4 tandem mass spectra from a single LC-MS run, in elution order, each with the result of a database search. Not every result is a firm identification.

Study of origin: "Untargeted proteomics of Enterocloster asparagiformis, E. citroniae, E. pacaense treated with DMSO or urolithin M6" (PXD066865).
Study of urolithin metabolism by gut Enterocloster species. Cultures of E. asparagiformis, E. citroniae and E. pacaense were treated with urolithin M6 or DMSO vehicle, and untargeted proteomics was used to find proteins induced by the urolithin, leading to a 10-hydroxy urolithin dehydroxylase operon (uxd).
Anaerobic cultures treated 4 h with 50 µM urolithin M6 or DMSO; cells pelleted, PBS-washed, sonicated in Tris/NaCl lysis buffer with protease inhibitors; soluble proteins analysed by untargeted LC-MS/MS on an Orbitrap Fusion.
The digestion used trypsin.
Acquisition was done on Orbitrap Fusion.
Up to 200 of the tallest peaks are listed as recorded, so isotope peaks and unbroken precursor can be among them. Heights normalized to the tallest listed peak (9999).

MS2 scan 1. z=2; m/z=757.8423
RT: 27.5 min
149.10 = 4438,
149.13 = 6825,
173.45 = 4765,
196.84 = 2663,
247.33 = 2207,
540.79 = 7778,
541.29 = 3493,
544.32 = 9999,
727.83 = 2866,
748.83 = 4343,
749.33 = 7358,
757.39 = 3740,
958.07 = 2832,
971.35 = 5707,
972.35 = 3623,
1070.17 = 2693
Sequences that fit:
1) TGC[+58.0055]DGRHADQQIR (low, 60%)
2) something else (low, 40%)
Ions assigned: y9++ at 540.79 | y9++ isotope at 541.29 | y4 at 544.32 | parent-H2O++ at 748.83 | parent-NH3++ at 749.33 | b9 at 971.35 | b9 isotope at 972.35

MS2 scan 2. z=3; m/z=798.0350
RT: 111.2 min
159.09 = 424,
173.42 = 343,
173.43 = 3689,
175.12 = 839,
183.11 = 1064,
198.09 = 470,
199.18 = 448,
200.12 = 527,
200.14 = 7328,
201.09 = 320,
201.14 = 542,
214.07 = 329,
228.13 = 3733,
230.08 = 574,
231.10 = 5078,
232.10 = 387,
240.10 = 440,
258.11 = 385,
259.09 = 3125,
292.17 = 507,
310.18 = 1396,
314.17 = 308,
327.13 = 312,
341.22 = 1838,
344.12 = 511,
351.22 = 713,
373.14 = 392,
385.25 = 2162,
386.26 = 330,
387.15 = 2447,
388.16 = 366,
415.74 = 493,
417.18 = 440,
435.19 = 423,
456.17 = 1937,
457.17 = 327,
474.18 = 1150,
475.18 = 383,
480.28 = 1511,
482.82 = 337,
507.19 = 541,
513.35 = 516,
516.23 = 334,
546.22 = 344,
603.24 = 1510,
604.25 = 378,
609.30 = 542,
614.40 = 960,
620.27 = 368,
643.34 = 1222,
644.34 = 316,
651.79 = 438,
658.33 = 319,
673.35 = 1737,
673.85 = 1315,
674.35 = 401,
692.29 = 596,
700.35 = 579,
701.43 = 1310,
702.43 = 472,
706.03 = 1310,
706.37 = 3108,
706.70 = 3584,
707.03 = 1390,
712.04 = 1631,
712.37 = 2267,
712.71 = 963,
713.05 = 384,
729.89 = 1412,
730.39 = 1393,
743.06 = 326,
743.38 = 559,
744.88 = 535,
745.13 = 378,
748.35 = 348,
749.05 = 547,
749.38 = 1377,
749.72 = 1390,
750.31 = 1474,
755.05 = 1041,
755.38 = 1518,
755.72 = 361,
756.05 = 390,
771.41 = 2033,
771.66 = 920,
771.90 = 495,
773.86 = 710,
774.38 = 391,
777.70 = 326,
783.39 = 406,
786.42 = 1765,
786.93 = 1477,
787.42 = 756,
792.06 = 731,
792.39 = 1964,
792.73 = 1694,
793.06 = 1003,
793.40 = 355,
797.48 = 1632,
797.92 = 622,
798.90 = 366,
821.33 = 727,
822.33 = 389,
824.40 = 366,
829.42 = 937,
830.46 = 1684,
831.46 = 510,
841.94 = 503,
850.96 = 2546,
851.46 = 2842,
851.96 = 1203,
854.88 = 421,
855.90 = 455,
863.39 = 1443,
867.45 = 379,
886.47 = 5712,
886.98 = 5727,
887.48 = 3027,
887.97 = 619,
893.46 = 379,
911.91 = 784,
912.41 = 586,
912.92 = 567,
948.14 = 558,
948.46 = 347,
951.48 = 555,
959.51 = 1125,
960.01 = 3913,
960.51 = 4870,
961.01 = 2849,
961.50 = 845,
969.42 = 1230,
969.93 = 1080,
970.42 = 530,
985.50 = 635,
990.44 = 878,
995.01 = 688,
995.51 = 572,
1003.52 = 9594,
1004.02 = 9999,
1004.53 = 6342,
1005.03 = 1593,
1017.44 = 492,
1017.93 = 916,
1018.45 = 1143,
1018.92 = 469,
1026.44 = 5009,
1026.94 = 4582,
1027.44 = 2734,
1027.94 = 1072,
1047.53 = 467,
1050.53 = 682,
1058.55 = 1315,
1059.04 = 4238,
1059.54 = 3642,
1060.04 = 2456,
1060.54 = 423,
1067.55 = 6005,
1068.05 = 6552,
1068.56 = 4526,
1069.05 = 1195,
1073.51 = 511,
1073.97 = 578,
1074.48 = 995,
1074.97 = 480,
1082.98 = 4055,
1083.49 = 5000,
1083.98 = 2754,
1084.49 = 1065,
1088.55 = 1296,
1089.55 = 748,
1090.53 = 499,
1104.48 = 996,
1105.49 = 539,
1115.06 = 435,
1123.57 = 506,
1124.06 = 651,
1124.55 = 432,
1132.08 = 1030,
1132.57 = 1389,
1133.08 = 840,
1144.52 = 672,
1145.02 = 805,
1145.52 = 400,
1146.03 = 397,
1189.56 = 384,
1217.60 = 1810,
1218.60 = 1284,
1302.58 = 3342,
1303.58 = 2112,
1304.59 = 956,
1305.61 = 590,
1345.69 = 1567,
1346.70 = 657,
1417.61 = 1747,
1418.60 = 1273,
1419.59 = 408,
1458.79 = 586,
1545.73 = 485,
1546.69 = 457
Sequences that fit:
1) NLINDNYKDPTNC[+58.0055]WYGIYK (high, 90%)
Ions assigned: imm(W) at 159.09 | a2 at 200.14 | a2 isotope at 201.14 | b2 at 228.13 | y2-H2O at 292.17 | y2 at 310.18 | b3 at 341.22 | int NDN at 344.12 | y4 at 480.28 | int NDNY at 507.19 | y5 at 643.34 | y5 isotope at 644.34 | y10++ at 651.79 | y6 at 829.42 | y13++ at 854.88 | y14++ at 911.91 | y14++ isotope at 912.41 | y15++ at 969.42 | y15++ isotope at 969.93 | y7 at 990.44 | y16-H2O++ at 1017.44 | y16-NH3++ at 1017.93 | y16++ at 1026.44 | y16++ isotope at 1026.94 | y16++ 2nd isotope at 1027.44 | y16++ 3rd isotope at 1027.94 | y17-H2O++ at 1073.97 | y17-NH3++ at 1074.48 | y17++ at 1082.98 | y17++ isotope at 1083.49 | y17++ 2nd isotope at 1083.98 | y17++ 3rd isotope at 1084.49 | y8 at 1104.48 | y8 isotope at 1105.49 | y10 at 1302.58 | y10 isotope at 1303.58 | y11 at 1417.61 | y11 isotope at 1418.60 | y11 2nd isotope at 1419.59

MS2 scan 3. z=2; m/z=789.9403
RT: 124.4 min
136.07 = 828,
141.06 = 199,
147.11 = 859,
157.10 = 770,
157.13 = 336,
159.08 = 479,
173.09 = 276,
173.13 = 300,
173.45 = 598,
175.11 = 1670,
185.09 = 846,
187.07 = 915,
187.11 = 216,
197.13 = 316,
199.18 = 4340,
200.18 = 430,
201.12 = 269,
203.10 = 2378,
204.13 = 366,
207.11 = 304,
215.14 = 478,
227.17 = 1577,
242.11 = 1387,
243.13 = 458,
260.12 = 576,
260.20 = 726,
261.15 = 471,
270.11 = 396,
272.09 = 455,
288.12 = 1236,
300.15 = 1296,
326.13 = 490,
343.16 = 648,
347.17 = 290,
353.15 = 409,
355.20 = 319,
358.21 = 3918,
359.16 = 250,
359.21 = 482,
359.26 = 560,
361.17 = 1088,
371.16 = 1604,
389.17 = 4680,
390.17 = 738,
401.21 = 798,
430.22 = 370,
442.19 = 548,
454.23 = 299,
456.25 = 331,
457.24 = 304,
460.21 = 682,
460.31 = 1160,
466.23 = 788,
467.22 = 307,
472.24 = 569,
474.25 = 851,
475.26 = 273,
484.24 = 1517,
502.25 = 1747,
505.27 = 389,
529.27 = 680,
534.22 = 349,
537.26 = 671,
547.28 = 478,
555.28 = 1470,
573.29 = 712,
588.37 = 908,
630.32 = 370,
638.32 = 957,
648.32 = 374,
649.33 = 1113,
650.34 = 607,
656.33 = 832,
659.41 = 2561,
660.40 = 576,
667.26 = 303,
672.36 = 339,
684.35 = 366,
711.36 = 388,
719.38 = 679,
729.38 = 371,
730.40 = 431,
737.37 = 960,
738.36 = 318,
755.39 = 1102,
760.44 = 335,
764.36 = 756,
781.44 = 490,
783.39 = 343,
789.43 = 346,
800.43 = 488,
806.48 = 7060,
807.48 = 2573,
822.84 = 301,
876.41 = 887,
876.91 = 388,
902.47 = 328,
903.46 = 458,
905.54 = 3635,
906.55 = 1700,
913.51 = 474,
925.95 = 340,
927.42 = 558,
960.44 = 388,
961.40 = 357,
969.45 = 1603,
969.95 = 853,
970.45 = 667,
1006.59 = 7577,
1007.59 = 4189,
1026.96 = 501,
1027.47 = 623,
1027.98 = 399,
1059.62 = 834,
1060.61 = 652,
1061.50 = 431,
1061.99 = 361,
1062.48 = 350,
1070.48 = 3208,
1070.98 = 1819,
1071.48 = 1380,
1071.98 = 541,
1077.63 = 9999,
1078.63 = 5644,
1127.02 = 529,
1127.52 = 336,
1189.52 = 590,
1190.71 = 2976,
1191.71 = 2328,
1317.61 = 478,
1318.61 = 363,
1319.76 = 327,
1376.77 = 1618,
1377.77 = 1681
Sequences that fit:
1) TTGEIATVFAQTVLK (very high, 99%)
Calculated mass: 1577.8665 Da; Error: -0.3 ppm; Share of listed intensity explained: 62%; Backbone bonds with an ion: 13 of 14
Ions assigned: int TG-H2O at 141.06 | y1 at 147.11 | int TG at 159.08 | int AT at 173.09 | int TV-CO at 173.13 | a2 at 175.11 | b2-H2O at 185.09 | int GE at 187.07 | int TV at 201.12 | b2 at 203.10 | int EI-CO at 215.14 | b3-H2O at 242.11 | int EI at 243.13 | b3 at 260.12 | y2 at 260.20 | int TGE-H2O at 270.11 | int TGE at 288.12 | int GEI at 300.15 | int FAQ at 347.17 | y3 at 359.26 | a4 at 361.17 | b4-H2O at 371.16 | b4 at 389.17 | b4 isotope at 390.17 | y4 at 460.31 | a5 at 474.25 | a5 isotope at 475.26 | b5-H2O at 484.24 | b5 at 502.25 | b6-H2O at 555.28 | b6 at 573.29 | y5 at 588.37 | b7-H2O at 656.33 | y6 at 659.41 | b8-H2O at 755.39 | y7 at 806.48 | y7 isotope at 807.48 | y8 at 905.54 | y8 isotope at 906.55 | y9 at 1006.59 | y9 isotope at 1007.59 | y10-H2O at 1059.62 | y10-NH3 at 1060.61 | y10 at 1077.63 | y10 isotope at 1078.63 | y11 at 1190.71 | y11 isotope at 1191.71 | y12 at 1319.76 | y13 at 1376.77 | y13 isotope at 1377.77

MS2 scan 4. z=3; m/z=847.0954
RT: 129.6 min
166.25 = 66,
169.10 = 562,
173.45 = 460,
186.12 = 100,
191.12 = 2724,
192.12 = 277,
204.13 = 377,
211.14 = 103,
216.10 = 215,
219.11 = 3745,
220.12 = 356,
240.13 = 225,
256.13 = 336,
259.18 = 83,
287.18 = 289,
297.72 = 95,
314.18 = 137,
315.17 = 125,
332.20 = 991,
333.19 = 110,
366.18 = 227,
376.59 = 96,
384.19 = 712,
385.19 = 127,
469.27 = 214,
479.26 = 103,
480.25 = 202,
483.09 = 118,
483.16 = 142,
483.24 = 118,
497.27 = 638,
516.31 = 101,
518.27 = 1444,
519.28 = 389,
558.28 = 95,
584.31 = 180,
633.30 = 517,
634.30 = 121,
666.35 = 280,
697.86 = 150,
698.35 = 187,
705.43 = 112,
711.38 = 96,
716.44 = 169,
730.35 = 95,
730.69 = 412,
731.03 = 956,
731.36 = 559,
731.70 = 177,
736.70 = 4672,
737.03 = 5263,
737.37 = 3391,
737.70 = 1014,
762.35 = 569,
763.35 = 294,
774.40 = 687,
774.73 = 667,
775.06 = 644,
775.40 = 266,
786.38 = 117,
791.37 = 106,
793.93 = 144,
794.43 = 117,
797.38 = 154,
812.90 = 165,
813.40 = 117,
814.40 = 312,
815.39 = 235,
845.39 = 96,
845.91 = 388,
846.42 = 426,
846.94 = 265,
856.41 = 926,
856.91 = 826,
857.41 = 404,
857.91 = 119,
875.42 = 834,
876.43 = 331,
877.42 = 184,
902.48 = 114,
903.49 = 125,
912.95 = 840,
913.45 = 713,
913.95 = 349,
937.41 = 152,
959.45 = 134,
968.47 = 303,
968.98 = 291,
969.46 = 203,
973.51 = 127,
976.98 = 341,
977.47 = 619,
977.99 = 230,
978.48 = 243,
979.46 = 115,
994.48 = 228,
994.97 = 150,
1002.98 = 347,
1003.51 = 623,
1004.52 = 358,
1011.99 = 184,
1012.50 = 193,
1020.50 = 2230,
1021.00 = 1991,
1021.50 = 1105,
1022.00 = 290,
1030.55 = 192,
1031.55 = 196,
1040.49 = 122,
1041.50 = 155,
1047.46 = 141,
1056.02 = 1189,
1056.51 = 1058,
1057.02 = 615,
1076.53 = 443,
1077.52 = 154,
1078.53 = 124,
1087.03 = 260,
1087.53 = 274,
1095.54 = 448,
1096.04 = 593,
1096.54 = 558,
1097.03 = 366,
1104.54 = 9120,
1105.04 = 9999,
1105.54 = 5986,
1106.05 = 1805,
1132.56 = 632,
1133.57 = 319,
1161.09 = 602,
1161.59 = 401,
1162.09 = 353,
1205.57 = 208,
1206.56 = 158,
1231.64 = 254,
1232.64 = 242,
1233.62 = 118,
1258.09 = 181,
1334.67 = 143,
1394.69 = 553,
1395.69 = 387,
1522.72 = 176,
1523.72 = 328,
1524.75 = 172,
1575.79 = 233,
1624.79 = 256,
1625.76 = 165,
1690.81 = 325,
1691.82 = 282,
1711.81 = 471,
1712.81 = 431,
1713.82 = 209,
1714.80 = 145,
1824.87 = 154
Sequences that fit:
1) AFIPASQLSTEYVEKLEDWQGK (very high, 99%)
Calculated mass: 2538.2642 Da; Error: +0.1 ppm; Share of listed intensity explained: 84%; Backbone bonds with an ion: 19 of 21
Ions assigned: int PA at 169.10 | y2-H2O at 186.12 | a2 at 191.12 | a2 isotope at 192.12 | y2 at 204.13 | int IP at 211.14 | int SQ at 216.10 | b2 at 219.11 | b2 isotope at 220.12 | int PAS at 256.13 | b3-H2O at 314.18 | y3-NH3 at 315.17 | b3 at 332.20 | int PASQ at 384.19 | int PASQ isotope at 385.19 | int PASQL at 497.27 | y4 at 518.27 | y4 isotope at 519.28 | int PASQLS at 584.31 | y5 at 633.30 | y5 isotope at 634.30 | y11++ at 697.86 | b7-NH3 at 698.35 | y19+++ at 736.70 | y19+++ isotope at 737.03 | y19+++ 2nd isotope at 737.37 | y19+++ 3rd isotope at 737.70 | y6 at 762.35 | y6 isotope at 763.35 | y20+++ at 774.40 | y20+++ isotope at 774.73 | y20+++ 2nd isotope at 775.06 | y20+++ 3rd isotope at 775.40 | y13++ at 812.90 | y13++ isotope at 813.40 | y14++ at 856.41 | y14++ isotope at 856.91 | y14++ 2nd isotope at 857.41 | y14++ 3rd isotope at 857.91 | y7 at 875.42 | y7 isotope at 876.43 | y15++ at 912.95 | y15++ isotope at 913.45 | y15++ 2nd isotope at 913.95 | y16-NH3++ at 968.47 | y16-NH3++ isotope at 968.98 | y16++ at 976.98 | b18-NH3++ at 1002.98 | y8 at 1003.51 | y8 isotope at 1004.52 | y17-NH3++ at 1011.99 | y17-NH3++ isotope at 1012.50 | y17++ at 1020.50 | y17++ isotope at 1021.00 | y17++ 2nd isotope at 1021.50 | y17++ 3rd isotope at 1022.00 | y18++ at 1056.02 | y18++ isotope at 1056.51 | y18++ 2nd isotope at 1057.02 | b19-H2O++ at 1095.54 | b19-H2O++ isotope at 1096.04 | b19-H2O++ 2nd isotope at 1096.54 | b19++ at 1104.54 | b19++ isotope at 1105.04 | b19++ 2nd isotope at 1105.54 | b19++ 3rd isotope at 1106.05 | y9 at 1132.56 | y9 isotope at 1133.57 | y20++ at 1161.09 | y20++ isotope at 1161.59 | y20++ 2nd isotope at 1162.09 | y10 at 1231.64 | y10 isotope at 1232.64 | y11 at 1394.69 | y11 isotope at 1395.69 | y12 at 1523.72 | y13 at 1624.79 | y14 at 1711.81 | y14 isotope at 1712.81 | y14 2nd isotope at 1713.82